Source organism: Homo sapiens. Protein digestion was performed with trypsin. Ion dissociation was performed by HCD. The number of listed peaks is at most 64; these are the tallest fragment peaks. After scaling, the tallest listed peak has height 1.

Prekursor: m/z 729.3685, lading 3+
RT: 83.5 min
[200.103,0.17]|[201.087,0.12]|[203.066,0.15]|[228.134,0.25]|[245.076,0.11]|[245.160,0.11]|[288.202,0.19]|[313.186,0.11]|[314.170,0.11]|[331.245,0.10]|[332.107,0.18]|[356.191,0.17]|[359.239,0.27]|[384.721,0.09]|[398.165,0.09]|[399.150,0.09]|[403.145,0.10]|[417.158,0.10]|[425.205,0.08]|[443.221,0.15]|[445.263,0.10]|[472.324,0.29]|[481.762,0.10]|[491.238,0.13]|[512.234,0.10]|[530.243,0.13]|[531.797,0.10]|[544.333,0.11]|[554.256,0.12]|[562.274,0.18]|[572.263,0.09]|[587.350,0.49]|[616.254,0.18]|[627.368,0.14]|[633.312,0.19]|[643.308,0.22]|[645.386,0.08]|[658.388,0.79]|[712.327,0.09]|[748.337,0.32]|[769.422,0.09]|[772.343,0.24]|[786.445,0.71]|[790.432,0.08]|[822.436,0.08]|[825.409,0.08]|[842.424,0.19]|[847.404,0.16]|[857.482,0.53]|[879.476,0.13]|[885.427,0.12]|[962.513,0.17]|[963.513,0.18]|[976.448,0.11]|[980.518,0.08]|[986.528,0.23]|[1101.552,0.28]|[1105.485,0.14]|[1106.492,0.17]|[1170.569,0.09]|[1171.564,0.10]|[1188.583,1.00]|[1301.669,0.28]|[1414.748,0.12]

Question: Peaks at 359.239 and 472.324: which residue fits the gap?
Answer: Subtraction gives 113.085, which matches the residue mass of leucine or isoleucine (L/I) (113.084).

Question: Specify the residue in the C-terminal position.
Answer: Residue: arginine (R).

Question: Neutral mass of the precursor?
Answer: Taking the proton mass 1.00728 off the m/z and then multiplying by 3 gives 2185.084 Da.

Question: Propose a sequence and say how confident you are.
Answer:
  [+43.0058]-IAQSEAELISDEAQADLALR: 99%

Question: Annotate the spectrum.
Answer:
  1188.583 y11
  658.388 y6
  786.445 y7
  857.482 y8
  587.350 y5
  472.324 y4
  1301.669 y12
  1101.552 y10
  359.239 y3
  228.134 b2
  772.343 b7
  986.528 y9
  643.308 b6
  288.202 y2
  332.107 int. SDE
  356.191 b3
  200.103 int. AQ
  203.066 int. SD
  443.221 b4
  885.427 b8
  1414.748 y13
  201.087 int. EA
  554.256 b5-H2O
  314.170 int. AEL
  245.076 int. DE
  403.145 int. SDEA
  1171.564 y11-NH3
  417.158 int. SEAE
  384.721 y7-H2O++
  1170.569 y11-H2O
  769.422 y7-NH3
  572.263 b5

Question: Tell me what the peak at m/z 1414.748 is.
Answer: m/z 1414.748 corresponds to y13, i.e. the last 13 residues (LISDEAQADLALR), charge 1+.